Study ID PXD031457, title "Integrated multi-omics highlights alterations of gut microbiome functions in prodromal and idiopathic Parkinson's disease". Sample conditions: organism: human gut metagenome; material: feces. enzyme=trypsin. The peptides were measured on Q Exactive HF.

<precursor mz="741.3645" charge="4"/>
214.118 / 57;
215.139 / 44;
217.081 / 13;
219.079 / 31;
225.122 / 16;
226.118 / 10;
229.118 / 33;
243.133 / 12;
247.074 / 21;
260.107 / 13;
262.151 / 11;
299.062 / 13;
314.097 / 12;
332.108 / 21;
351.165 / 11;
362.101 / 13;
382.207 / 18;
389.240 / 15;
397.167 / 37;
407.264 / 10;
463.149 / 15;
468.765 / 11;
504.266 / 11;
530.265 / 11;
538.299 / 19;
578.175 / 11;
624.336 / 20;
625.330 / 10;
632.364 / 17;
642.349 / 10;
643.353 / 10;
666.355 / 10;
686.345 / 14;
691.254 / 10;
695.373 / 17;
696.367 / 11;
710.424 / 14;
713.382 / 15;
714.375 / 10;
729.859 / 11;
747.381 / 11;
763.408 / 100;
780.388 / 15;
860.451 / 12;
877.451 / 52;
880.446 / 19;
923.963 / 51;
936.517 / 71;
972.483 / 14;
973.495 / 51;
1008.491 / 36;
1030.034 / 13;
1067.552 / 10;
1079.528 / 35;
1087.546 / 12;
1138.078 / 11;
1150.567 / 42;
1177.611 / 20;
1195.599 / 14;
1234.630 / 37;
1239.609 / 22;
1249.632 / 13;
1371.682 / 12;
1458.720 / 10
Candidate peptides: {"GGVLDMDTDIVSSITSHGPGYLDKDLEK": "99%"}
PTMs: none; Chemical formula: C127H204N32O47S; Theoretical neutral mass: 2961.4277 Da; Error: +0.4 ppm; Matched intensity: 34%; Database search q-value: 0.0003; Measured neutral mass: 2961.429 Da; Residues whose order the peaks leave open: G1-V3, L4-M6, S13-I14, P19-L22, L26-K28
Identified fragments: 214.118 (b3), 923.963 (y17(2+)), 973.495 (y18(2+)), 1234.630 (y11), 332.108 (internal-DTD), 1177.611 (y10), 880.446 (y16(2+)), 632.364 (y5), 389.240 (y3), 463.149 (internal-DMDT), 780.388 (y14(2+)), 1195.599 (y22(2+)), 686.345 (y12(2+)), 362.101 (internal-DMD), 1030.034 (y19(2+)), 1087.546 (y20(2+)), 1371.682 (y12), 314.097 (internal-DTD-H2O), 504.266 (y4), 747.381 (y6), 729.859 (y13(2+)), 1138.078 (y21(2+)), 1458.720 (y13)